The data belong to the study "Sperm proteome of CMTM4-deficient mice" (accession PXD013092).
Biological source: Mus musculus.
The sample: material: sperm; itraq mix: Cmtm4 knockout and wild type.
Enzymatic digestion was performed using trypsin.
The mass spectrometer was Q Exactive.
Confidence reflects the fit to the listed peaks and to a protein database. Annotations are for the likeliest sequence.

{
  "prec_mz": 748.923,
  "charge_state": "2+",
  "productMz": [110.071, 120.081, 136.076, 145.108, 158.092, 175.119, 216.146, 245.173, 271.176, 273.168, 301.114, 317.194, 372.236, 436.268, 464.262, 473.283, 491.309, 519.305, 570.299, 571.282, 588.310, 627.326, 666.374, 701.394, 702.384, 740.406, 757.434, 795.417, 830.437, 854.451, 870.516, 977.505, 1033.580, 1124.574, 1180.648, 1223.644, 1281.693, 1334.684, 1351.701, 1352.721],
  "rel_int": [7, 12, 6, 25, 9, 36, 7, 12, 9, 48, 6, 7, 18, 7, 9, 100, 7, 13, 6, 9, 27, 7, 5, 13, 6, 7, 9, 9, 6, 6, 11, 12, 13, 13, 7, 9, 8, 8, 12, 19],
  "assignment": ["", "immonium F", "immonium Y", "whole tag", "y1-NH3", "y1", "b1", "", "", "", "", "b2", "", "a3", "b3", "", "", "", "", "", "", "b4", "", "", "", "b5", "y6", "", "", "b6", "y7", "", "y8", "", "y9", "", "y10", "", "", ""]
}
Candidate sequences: {"[iTRAQ4plex]-ATFYLNVLQQR": "secure, 99%"}
Modifications: an iTRAQ 4-plex tag on the N-terminus | Chemical formula: C66[13C]3H109N18[15N]O18 | Calculated mass: 1495.8269 Da | Intensity explained: 33% | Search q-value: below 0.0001 | Protein: Coatomer subunit gamma-2 (Copg2, Q9QXK3) | Observed mass: 1495.831 Da